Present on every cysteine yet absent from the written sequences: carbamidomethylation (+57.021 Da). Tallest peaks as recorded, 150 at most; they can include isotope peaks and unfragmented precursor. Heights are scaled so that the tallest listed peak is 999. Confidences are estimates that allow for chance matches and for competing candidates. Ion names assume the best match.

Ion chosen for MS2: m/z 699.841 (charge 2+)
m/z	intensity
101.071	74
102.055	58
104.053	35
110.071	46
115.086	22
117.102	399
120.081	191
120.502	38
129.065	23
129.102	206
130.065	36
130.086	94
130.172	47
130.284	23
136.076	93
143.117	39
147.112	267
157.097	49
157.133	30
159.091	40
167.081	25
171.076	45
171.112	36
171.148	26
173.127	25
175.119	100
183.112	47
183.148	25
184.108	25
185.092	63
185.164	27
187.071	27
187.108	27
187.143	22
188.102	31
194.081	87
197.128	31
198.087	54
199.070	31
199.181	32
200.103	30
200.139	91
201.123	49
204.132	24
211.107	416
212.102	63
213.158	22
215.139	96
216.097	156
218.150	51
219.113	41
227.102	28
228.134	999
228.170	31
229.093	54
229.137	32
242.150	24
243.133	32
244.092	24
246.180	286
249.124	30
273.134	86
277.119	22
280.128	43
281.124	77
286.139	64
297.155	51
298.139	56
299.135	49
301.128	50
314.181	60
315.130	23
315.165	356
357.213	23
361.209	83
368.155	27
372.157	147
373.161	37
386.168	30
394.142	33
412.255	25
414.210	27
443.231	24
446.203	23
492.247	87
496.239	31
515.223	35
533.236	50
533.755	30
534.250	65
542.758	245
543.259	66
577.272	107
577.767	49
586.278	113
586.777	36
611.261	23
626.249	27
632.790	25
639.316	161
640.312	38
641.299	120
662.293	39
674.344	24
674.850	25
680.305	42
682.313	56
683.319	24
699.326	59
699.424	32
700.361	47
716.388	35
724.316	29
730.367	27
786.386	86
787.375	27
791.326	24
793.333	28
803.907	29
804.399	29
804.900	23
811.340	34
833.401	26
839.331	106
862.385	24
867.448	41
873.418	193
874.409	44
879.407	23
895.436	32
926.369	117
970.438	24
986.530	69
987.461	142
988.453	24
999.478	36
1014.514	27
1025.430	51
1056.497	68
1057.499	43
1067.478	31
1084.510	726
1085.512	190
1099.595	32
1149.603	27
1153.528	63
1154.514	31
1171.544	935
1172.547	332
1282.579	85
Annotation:
228.134 b2
1171.544 y10
1084.510 y9
211.107 b2-17
315.165 b3
1172.547 y10 M+1
246.180 y2
147.112 y1
542.758 y9(2+)
129.102 y1-18
873.418 y7
120.081 immonium F
1085.512 y9 M+1
639.316 y5
216.097 int QS
987.461 y8
641.299 y11-18(2+)
586.278 y10(2+)
577.272 y10-18(2+)
130.086 y1-17
200.139 a2
492.247 y4
786.386 y6
1282.579 y11-17
361.209 y3
281.124 int SPN-18
101.071 immonium Q
543.259 y9(2+) M+1
534.250 y9-17(2+)
212.102 int PN
185.092 int SP
1153.528 y10-18
298.139 b3-17
198.087 int QS-18
297.155 b3-18
299.135 int SPN
157.097 int SP-28
586.777 y10(2+) M+1
104.053 immonium M
394.142 int FMD
229.137 b2 M+1
1154.514 y10-17
188.102 int QS-28
1067.478 y9-17
228.170 y2-18
533.755 y9-18(2+)
386.168 int SPNS
184.108 int PN-28
167.081 int SP-18
970.438 y8-17
446.203 int PNSF
Proposed peptides:
1. VQSPNSFFMDVK (prob. 0.99)
Modified residues: none
Elemental formula: C63H95N15O19S
Calculated monoisotopic mass: 1397.6649 Da
Explained intensity: 64%
Cleavages seen: 10 of 11
Source protein: 40S ribosomal protein S27 (Mp_5g09510, A0AAF6BGL9)
Residues: 27-38
Neutral mass: 1397.667 Da
Peptide ends: one end was not made by the enzyme
Residues whose order the peaks leave open: V1-Q2

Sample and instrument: Sample from Marchantia polymorpha. Conditions of this sample: run type: fraction series; material: thallus with rhizoids; pooled conditions: Tak-1, Tak-2, Mpfer-1, Mpmri-1; extract: strong cation exchange fractionation; fraction: SCX fraction 7. Cleavage enzyme: trypsin. The instrument in this experiment was Q Exactive Plus; ions were fragmented by HCD.